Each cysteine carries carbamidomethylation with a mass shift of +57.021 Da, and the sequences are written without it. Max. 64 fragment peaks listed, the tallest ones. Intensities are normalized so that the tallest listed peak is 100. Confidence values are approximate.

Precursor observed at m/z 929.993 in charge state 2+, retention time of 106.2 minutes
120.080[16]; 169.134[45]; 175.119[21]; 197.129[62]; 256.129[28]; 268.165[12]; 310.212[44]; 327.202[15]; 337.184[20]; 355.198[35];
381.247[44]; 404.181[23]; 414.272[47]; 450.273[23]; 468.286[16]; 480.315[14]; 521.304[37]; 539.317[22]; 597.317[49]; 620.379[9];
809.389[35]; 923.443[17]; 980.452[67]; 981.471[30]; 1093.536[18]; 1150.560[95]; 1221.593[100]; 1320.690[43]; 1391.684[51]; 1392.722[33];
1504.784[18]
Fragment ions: y(11) 1221.593; y(10) 1150.560; y(8) 980.452; int(PV) 197.129; y(13) 1391.684; y(4) 597.317; int(PV-CO) 169.134; int(PVI) 310.212; int(APVI) 381.247; y(12) 1320.690; b(6)-H2O 521.304; b(4) 355.198; y(6) 809.389; b(3) 256.129; b(5)-H2O 450.273; b(6) 539.317; y(1) 175.119; b(4)-H2O 337.184; y(9) 1093.536; y(14) 1504.784; y(7) 923.443; imm(F) 120.080; b(5) 468.286; a(4) 327.202; int(PVIAV) 480.315; int(APV) 268.165; b(7)-H2O 620.379
ID: SAPVIAVAGLGNPDQFFR
Estimated confidence: 99%
Mods: none
Calculated monoisotopic mass: 1857.9737 Da
Bond coverage: 12 of 17
Source protein: Dipeptidyl peptidase 2 (Dpp7, Q9EPB1)
Residues: 196-213
Protein's organism: Rattus norvegicus
Neutral mass: 1857.971 Da
Termini: one end was not made by the enzyme

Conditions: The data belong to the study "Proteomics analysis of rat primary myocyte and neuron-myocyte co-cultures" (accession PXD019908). Organism: Rattus norvegicus. The enzyme used for digestion was trypsin. Measured on Q Exactive.